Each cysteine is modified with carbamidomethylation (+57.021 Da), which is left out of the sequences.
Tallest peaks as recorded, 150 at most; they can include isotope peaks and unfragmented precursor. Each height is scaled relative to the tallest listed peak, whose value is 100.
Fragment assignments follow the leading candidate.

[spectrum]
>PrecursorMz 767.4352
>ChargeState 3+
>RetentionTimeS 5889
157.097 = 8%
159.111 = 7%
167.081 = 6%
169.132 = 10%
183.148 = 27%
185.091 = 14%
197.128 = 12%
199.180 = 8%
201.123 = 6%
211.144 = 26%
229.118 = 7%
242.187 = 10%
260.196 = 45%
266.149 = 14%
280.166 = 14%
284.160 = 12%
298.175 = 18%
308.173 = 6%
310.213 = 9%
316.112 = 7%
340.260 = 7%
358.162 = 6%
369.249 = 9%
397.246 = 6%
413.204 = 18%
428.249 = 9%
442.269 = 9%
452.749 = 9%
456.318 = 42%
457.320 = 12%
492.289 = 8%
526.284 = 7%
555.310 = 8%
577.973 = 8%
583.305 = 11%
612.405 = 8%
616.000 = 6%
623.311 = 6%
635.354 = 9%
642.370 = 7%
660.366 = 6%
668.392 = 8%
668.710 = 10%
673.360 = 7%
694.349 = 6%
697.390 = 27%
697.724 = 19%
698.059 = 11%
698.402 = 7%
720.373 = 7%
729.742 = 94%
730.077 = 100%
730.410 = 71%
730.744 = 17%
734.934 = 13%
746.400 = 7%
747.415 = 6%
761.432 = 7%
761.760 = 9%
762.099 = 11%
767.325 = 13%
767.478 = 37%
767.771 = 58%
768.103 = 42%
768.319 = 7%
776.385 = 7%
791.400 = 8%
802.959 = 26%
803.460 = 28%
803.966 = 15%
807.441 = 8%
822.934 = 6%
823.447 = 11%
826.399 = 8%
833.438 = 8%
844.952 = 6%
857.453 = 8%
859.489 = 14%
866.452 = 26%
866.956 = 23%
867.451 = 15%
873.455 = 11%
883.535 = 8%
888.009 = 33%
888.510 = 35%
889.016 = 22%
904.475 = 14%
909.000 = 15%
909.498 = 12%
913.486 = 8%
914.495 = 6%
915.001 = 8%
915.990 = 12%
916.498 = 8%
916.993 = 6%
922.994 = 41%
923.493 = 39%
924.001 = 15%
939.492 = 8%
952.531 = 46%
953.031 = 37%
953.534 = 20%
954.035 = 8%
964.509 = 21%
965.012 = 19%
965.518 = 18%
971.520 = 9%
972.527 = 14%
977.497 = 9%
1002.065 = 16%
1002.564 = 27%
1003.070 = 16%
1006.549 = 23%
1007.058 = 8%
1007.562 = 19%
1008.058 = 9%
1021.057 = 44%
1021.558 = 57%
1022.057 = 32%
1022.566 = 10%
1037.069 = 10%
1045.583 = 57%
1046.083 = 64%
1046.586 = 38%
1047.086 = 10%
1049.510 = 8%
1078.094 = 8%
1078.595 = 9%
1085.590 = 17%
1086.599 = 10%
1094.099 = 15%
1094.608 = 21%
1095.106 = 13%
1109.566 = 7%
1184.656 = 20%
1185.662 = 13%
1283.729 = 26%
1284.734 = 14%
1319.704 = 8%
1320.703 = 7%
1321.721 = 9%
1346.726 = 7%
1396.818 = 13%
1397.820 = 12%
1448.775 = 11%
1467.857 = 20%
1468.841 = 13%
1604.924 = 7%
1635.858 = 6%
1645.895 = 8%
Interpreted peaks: y2 +IK (260.196), y4 +PV (456.318), y6 +GV (612.405), y8 +RD (883.535), y8++ (442.269), y10 +SD (1085.590), y11 +V (1184.656), y12 +V (1283.729), y12++ (642.370), y13 +I (1396.818), y14 +A (1467.857), y15 +H (1604.924), y15++ (802.959), y16++ +L (859.489), y17++ +G (888.009), y18++ +E (952.531), y19++ +V (1002.065), y20++ +S (1045.583), y20+++ (697.390), y21++ +P (1094.099), y21+++ (729.742), b2 +LP (211.144), b3 +S (298.175), b4 +V (397.246), b5 +E (526.284), b6 +G (583.305), b8 +LH (833.438), b9 +A (904.475), b9++ (452.749), b16++ (844.952), b17++ +G (873.455), b18++ +V (922.994), b19++ +P (971.520), b20++ +V (1021.057), y2-H2O (242.187), y20-NH3++ (1037.069), b3-H2O (280.166), a2 (183.148), a4 (369.249), a6 (555.310), parent-H2O+++ (761.432), internal GV (157.097), internal PS-H2O (167.081), internal VP-CO (169.132), internal PS (185.091), internal VP (197.128), internal VE-CO (201.123), internal VE (229.118), internal PSV-H2O (266.149), internal PSV (284.160), internal GLH (308.173), internal PVI (310.213), internal PSVE (413.204), y4 M+1 (457.320), y20+++ M+1 (697.724), y20+++ M+2 (698.059), y21+++ M+1 (730.077), y21+++ M+2 (730.410), y21+++ M+3 (730.744), parent-H2O+++ M+1 (761.760), parent-H2O+++ M+2 (762.099), y15++ M+1 (803.460), y15++ M+2 (803.966), y17++ M+1 (888.510), y17++ M+2 (889.016), b18++ M+1 (923.493), b18++ M+2 (924.001), y18++ M+1 (953.031), y18++ M+2 (953.534), y18++ M+3 (954.035), y19++ M+1 (1002.564), y19++ M+2 (1003.070), b20++ M+1 (1021.558), b20++ M+2 (1022.057), b20++ M+3 (1022.566), y20++ M+1 (1046.083), y20++ M+2 (1046.586), y20++ M+3 (1047.086), y10 M+1 (1086.599), y21++ M+1 (1094.608), y21++ M+2 (1095.106), y11 M+1 (1185.662), y12 M+1 (1284.734), y13 M+1 (1397.820)
Candidate: LPSVEGLHAIVVSDRDGVPVIK, 99%
Modified residues: none
Elemental formula: C103H174N28O31
Matched intensity: 70%
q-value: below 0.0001
Protein's organism: Homo sapiens
Measured neutral mass: 2299.284 Da
Stretches of unproven order: S13-D14, R15-D16, I21-K22

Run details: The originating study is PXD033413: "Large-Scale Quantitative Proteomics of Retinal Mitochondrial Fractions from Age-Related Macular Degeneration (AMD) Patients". The sample was taken from Homo sapiens. Recorded for this sample: material: retinal pigment epithelium, organelle-enriched fraction; clinical group: early AMD (Minnesota Grading System stage 2). For digestion, trypsin was used. The spectra were recorded on Orbitrap Fusion Lumos.